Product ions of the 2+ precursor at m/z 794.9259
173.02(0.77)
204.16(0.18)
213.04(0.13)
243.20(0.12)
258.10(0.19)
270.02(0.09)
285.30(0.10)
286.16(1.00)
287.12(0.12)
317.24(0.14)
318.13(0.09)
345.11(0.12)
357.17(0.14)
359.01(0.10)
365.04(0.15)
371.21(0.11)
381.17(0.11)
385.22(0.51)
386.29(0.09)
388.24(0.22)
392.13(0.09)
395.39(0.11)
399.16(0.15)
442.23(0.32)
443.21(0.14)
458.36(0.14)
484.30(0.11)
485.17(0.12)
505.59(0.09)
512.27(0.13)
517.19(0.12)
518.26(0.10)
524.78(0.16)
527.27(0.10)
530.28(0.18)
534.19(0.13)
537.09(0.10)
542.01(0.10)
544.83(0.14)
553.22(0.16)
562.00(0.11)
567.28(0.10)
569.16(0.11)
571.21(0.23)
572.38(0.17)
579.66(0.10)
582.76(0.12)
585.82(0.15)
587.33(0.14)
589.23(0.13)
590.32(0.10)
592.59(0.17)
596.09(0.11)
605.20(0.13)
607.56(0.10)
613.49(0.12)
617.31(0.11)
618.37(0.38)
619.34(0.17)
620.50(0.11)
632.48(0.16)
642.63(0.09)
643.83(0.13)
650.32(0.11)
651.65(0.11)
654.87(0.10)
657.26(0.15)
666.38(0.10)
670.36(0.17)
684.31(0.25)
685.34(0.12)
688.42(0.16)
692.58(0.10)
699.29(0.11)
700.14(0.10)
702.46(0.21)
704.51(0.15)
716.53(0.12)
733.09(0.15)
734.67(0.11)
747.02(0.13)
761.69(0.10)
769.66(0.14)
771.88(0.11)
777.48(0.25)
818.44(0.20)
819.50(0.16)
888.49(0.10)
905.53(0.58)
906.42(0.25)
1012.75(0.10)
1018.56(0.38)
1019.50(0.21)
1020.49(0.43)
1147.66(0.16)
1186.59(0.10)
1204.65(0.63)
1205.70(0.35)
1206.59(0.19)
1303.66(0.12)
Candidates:
- [Carbamyl]-EIVGEISTVTEAIGK: fairly confident
Formula: C68H117N17O26 | Bonds covered: 12 of 14 | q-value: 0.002 | Order taken from the database: T8-V9, G14-K15
Identified fragments: 286.16 b2, 173.02 b1, 1204.65 y12, 905.53 y9, 385.22 b3, 618.37 y6, 1018.56 y10, 1205.70 y12+i, 442.23 b4, 906.42 y9+i, 684.31 b6, 571.21 b5, 388.24 y4, 1019.50 y10+i, 818.44 y8, 258.10 a2, 204.16 y2, 619.34 y6+i, 1147.66 y11, 553.22 b5-18, 317.24 y3, 357.17 a3, 1303.66 y13, 685.34 b6+i, 517.19 y5, 371.21 y4-17, 666.38 b6-18, 888.49 y9-17, 1186.59 y12-18, 386.29 b3+i

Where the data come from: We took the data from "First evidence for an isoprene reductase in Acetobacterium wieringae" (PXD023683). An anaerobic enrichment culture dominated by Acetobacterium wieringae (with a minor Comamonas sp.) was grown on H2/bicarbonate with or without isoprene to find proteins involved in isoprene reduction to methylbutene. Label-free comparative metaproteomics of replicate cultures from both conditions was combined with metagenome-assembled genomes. Sample conditions: organism: enrichment culture (Acetobacterium wieringae and Comamonas sp.); material: cells; medium: H2/bicarbonate minimal medium; treatment: no isoprene; time: 10 days. Proteins were digested with trypsin. Spectra were recorded on Orbitrap Fusion Lumos using HCD fragmentation. Low-resolution MS/MS; allow 0.5 m/z on fragment masses.